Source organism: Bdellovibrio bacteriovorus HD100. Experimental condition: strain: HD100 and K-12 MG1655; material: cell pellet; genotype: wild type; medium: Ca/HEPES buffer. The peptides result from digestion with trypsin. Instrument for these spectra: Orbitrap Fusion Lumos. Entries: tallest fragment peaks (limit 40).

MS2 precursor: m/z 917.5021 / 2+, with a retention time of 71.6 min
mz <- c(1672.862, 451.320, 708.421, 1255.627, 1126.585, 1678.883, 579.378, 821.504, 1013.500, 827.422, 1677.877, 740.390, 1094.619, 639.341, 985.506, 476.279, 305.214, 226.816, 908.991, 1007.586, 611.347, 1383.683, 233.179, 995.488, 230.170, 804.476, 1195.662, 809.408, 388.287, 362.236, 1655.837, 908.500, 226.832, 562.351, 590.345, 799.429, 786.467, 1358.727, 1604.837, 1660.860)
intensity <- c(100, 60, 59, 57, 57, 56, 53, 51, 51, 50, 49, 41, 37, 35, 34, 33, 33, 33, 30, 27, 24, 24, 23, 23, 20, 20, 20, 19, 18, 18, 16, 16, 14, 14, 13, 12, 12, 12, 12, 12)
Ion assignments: 305.214 = cleaved tag; 362.236 = b1; 451.320 = y1; 476.279 = b2; 562.351 = y2-NH3; 579.378 = y2; 611.347 = a3; 639.341 = b3; 708.421 = y3; 740.390 = b4; 799.429 = a5; 804.476 = y4-NH3; 809.408 = b5-H2O; 821.504 = y4; 827.422 = b5; 908.500 = precursor-H2O^2; 908.991 = precursor-NH3^2; 985.506 = a6; 995.488 = b6-H2O; 1007.586 = y5; 1013.500 = b6; 1094.619 = y6; 1126.585 = b7; 1195.662 = y7; 1255.627 = b8; 1358.727 = y8; 1383.683 = b9
Peptide call: (+304.21)-GNYTSWLEQK(+304.21) - high
PTMs: a TMTpro tag on the N-terminus and a TMTpro tag on K10; Elemental formula: C71[13C]14H130N16[15N]4O24; Calculated monoisotopic mass: 1832.9918 Da; Mass error: -1.2 ppm; Intensity explained: 71%; Bond coverage: 9 of 9; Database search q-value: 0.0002; From protein: Energy-dependent translational throttle protein EttA (ettA, Q6MNC7); Residues: 246-255; Precursor neutral mass: 1832.990 Da